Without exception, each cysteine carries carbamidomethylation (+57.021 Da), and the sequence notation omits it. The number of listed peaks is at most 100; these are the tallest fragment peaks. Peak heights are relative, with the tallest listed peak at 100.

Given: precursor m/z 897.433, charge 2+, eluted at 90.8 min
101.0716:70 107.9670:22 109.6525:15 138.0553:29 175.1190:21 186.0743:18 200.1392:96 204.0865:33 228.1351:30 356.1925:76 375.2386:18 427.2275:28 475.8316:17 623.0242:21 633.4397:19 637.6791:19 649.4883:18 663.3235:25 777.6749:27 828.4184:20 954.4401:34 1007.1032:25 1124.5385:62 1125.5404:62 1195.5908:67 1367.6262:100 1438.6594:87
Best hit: NLQAGDAGLYQCQSLR
Confidence: confident, 99%
PTMs: only the fixed ones; Calculated monoisotopic mass: 1792.8526 Da; Bonds covered: 9 of 15; Protein match: Triggering receptor expressed on myeloid cells 2 (Trem2, Q99NH8); Species: Mus musculus; Measured neutral mass: 1792.851 Da; Order not fixed by the main ion series: N1-L2, G5-D6, G8-L9, Y10-Q11, C12-Q13, S14-L15
Labelled peaks:
101.0716 → immonium Q
175.1190 → y1
200.1392 → a2
228.1351 → b2
356.1925 → b3
375.2386 → y3
427.2275 → b4
663.3235 → y5
954.4401 → y7
1124.5385 → y9
1125.5404 → y9+i
1195.5908 → y10
1367.6262 → y12
1438.6594 → y13

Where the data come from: Sample organism: Mus musculus. Experimental condition: material: cerebrospinal fluid; time: adult. Digestion: trypsin. Acquisition: HCD on Q Exactive.